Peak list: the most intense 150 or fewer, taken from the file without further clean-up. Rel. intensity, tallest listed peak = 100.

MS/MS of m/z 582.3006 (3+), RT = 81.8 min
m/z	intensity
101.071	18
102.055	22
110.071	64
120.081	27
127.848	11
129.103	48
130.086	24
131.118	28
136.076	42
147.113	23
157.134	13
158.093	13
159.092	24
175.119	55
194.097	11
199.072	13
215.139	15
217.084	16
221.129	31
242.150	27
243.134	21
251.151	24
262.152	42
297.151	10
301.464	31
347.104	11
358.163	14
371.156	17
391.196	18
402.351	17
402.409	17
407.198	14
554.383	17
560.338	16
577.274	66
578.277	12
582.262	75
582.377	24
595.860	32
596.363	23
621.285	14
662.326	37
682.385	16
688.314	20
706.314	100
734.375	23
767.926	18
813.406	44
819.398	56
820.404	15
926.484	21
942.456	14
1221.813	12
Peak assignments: immonium Q at 101.071; immonium E at 102.055; y1-17 at 158.093; immonium W at 159.092; y1 at 175.119; b2 at 242.150; y2 at 262.152; internal DEI at 358.163; y3 at 391.196; y4 at 577.274; y4 iso1 at 578.277; y5-18 at 688.314; y5 at 706.314; b7 at 813.406; y6 at 819.398; y6 iso1 at 820.404; b8 at 926.484
Peptide: LQQAKDEIIEWESR
Est. probability: 99%
Mods: none
Calculated mass: 1743.8792 Da
Mass error: +0.5 ppm
Matched intensity: 40%
Bonds covered: 8 of 13
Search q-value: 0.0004

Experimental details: The sample was sourced from Sus scrofa domesticus. The proteins were cleaved with trypsin. Instrument and fragmentation method: Q Exactive HF, HCD.